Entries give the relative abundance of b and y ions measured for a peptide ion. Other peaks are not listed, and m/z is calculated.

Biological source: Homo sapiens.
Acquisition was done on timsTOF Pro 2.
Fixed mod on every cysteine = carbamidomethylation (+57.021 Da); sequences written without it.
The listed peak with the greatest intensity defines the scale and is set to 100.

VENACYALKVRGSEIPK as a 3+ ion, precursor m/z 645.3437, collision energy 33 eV
-----
507.309:51 (y9 2+)
574.229:5 (b5)
680.901:67 (y12 2+)
760.916:39 (y13 2+)
789.391:66 (b14 2+)
796.435:100 (y14 2+)
853.456:29 (y15 2+)
917.978:32 (y16 2+)
1049.508:20 (b9)
-----

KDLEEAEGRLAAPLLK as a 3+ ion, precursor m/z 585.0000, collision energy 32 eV
-----
244.129:20 (b2)
260.197:34 (y2)
357.213:19 (b3)
469.811:49 (y9 2+)
470.334:25 (y4)
486.256:32 (b4)
541.371:28 (y5)
569.851:18 (y11 2+)
571.296:49 (b10 2+)
606.815:42 (b11 2+)
612.408:26 (y6)
615.298:28 (b5)
634.372:54 (y12 2+)
642.333:48 (b12 2+)
686.336:24 (b6)
690.859:26 (b13 2+)
698.893:59 (y13 2+)
725.492:22 (y7)
747.402:45 (b14 2+)
755.435:26 (y14 2+)
803.944:52 (b15 2+)
812.949:100 (y15 2+)
815.378:22 (b7)
1067.657:8 (y10)
1141.585:19 (b10)
1283.659:13 (b12)
1493.796:3 (b14)
-----

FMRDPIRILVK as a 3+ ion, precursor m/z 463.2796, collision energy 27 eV
-----
246.181:8 (y2)
275.626:13 (b4 2+)
279.116:6 (b2)
419.797:43 (y7 2+)
435.217:4 (b3)
458.745:40 (b7 2+)
472.349:10 (y4)
477.311:6 (y8 2+)
515.287:42 (b8 2+)
550.244:34 (b4)
555.361:10 (y9 2+)
571.829:24 (b9 2+)
620.882:10 (y10 2+)
621.363:100 (b10 2+)
628.450:7 (y5)
647.297:6 (b5)
741.535:15 (y6)
760.381:8 (b6)
838.587:7 (y7)
953.614:4 (y8)
1029.566:4 (b8)
1142.650:6 (b9)
-----

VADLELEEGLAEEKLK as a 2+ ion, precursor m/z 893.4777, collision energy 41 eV
-----
286.140:5 (b3)
399.224:47 (b4)
528.266:32 (b5)
717.414:31 (y6)
887.520:12 (y8)
1016.562:68 (y9)
1069.541:100 (b10)
1145.605:27 (y10)
1258.689:37 (y11)
1500.816:5 (y13)
-----